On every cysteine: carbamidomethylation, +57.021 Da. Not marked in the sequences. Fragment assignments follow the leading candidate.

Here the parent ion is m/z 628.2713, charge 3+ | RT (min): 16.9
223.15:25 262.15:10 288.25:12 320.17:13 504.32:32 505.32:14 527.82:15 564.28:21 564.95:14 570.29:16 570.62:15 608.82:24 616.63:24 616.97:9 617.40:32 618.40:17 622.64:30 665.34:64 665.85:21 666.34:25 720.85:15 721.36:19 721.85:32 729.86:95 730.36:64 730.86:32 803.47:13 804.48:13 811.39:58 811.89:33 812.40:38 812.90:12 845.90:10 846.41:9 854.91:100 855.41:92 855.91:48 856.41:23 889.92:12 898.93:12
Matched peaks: 262.15 is b3, 288.25 is y2, 504.32 is y4, 505.32 is y4 M+1, 527.82 is y8^2+, 617.40 is y5, 618.40 is y5 M+1, 622.64 is prec-H2O^3+, 665.34 is y10^2+, 729.86 is y11^2+, 803.47 is y6, 811.39 is y12^2+, 845.90 is b14-H2O^2+ or y13-H2O^2+, 854.91 is y13^2+ or b14^2+
Shortlist:
* SSSYEN(deam)CNHWLSELR 65%
* SSSYENCN(deam)HWLSELR 30%
From protein: GTP-binding protein YPT31/YPT8 (YPT31, P38555); Precursor neutral mass: 1881.792 Da

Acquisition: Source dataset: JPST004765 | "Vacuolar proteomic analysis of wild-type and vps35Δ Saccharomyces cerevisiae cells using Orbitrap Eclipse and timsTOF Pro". Material from Saccharomyces cerevisiae was analysed. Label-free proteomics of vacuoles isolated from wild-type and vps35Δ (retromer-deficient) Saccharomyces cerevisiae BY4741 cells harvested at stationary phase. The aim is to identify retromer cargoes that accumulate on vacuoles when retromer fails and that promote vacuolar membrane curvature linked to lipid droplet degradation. Vacuoles isolated from stationary-phase yeast cells; label-free LC-MS/MS acquired on Orbitrap Eclipse and timsTOF Pro for cross-validation. Recorded for this sample: strain: BY4741; material: isolated vacuoles; genotype: vps35 deletion; time: stationary phase. Protease used: trypsin. Fragments were measured at unit resolution, so match them within 0.5 m/z.